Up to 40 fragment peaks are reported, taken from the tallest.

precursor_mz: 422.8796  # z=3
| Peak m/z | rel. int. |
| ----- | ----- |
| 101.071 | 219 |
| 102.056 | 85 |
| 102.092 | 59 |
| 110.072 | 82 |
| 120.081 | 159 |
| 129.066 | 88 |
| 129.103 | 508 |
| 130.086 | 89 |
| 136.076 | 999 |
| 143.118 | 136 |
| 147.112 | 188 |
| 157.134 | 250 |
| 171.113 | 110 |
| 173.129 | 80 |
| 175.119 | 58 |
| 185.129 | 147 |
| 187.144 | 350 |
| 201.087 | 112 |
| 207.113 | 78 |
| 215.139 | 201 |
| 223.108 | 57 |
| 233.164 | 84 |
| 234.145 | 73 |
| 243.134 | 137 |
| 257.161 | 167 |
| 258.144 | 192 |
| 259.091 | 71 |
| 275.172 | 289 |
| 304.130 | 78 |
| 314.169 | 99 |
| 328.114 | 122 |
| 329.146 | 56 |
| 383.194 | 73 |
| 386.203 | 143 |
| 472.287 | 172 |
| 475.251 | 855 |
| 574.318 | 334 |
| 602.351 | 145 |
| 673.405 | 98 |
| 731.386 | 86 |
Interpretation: ALEESYVAEQK
How sure: 99%
Could also be: -
Molecular formula: C55H87N13O21
Calculated mass: 1265.6139 Da
Intensity explained: 74%
Bonds covered: 6 of 10
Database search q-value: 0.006
Protein match: Flotillin (SAMN05444388_10855, A0A1M5R9L7)
Fragment assignments: Imm-Q 101.071, Imm-E 102.056, y1-H2O 129.103, y1-NH3 130.086, Imm-Y 136.076, int VA-CO 143.118, y1 147.112, a2 157.134, int VA 171.113, b2 185.129, int AE 201.087, int LE-CO 215.139, int LE 243.134, y2-H2O 257.161, y2-NH3 258.144, int EE 259.091, y2 275.172, b3 314.169, int AEQ 329.146, y3-H2O 386.203, y4 475.251, y5 574.318

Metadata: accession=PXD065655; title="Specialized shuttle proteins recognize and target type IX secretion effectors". Sample from Flavobacterium johnsoniae. Experimental condition: strain: CJ1827 (streptomycin-resistant derivative of ATCC 17061); material: cell lysate; medium: Casitone Yeast Extract (CYE); extract: anti-GFP co-immunoprecipitation after DSSO cross-linking. Digested with trypsin. Run on Q Exactive Plus. Charge deconvolution was applied to those fragments whose charge was readable.